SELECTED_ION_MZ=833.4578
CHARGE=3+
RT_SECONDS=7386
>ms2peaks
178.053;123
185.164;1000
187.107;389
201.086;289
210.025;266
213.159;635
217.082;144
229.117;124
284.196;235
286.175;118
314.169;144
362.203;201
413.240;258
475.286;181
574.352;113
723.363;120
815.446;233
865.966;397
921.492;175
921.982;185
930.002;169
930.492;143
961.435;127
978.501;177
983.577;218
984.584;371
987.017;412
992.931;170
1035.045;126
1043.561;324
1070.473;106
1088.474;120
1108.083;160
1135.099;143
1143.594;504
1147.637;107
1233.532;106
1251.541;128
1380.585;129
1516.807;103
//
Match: LVAELNQTLNNAEEEKKVLSQK 99%
Mass error: +5.1 ppm
Explained intensity: 65%
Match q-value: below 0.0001
Annotation:
a2	185.164
internal AE	201.086
b2	213.159
b3	284.196
internal AEL	314.169
y3	362.203
b4	413.240
y4	475.286
y5	574.352
y14^2	815.446
y15^2	865.966
y16-NH3^2	921.492
y16^2	930.002
y17-NH3^2	978.501
y17^2	987.017
y18-NH3^2	1035.045
y18^2	1043.561
y19^2	1108.083
y20-NH3^2	1135.099
y20^2	1143.594
y13	1516.807

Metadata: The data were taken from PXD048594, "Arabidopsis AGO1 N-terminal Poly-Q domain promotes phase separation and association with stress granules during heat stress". Organism of origin: Arabidopsis thaliana. GFP-AGO1 was immunoprecipitated from Arabidopsis seedlings after 1 h heat stress at 37°C and its interacting proteins were identified by mass spectrometry. Enrichment was measured against Col-0 and GFP-only control IPs. Protease for the digest: trypsin. Measurements were performed with Q Exactive Plus as the instrument.